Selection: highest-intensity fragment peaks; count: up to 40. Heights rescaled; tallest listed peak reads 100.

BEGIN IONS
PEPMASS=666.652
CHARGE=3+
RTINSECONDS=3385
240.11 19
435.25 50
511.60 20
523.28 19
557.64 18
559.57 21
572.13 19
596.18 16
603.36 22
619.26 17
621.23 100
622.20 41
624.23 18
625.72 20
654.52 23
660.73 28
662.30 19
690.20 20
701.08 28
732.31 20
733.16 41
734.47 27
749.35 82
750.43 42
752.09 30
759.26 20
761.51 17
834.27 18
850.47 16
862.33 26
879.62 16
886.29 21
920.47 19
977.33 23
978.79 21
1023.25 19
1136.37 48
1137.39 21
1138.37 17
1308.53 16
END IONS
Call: KFMDVISGSGNIQADMER
How sure: 90%
Modifications: none | Chemical formula: C83H136N24O29S2 | Calculated mass: 1996.9346 Da | Matched intensity: 48% | Cleavages seen: 5 of 17 | From protein: Glycolipid transfer protein 1 (GLTP1, O22797) | Species: Arabidopsis thaliana | Residues the ladder does not order: K1-I6, S7-G10, Q13-D15, M16-R18
Fragment ions: y3 (435.25), b10(2+) (511.60), b5-H2O or y5-H2O (603.36), y5 or b5 (621.23), b12(2+) (625.72), parent-H2O(3+) (660.73), y6-NH3 (732.31), b6 (734.47), y6 (749.35), y6 iso1 (750.43), a8 (850.47), y7 (862.33), b11 (1136.37), b11 iso1 (1137.39)

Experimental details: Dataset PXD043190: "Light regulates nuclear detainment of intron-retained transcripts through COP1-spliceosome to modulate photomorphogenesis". Sample source (organism): Arabidopsis thaliana. The study asks how light and the E3 ligase COP1 control intron retention and nuclear detainment of intron-retained transcripts through the spliceosome during Arabidopsis seedling photomorphogenesis. For this proteomics part, tagged dominant cop1-6 suppressor proteins (DCS1–DCS6) were immunoprecipitated from overexpression lines, and co-purified proteins were identified to define the DCS interactomes and their links to the spliceosome. Experimental condition: genotype: DCS6 overexpression (YFP tag); treatment: immunoprecipitation bait DCS6 (YFP tag). The digest was prepared with trypsin. Recorded with HCD fragmentation (instrument: Orbitrap Fusion). Fragments were measured at unit resolution, so match them within 0.5 m/z.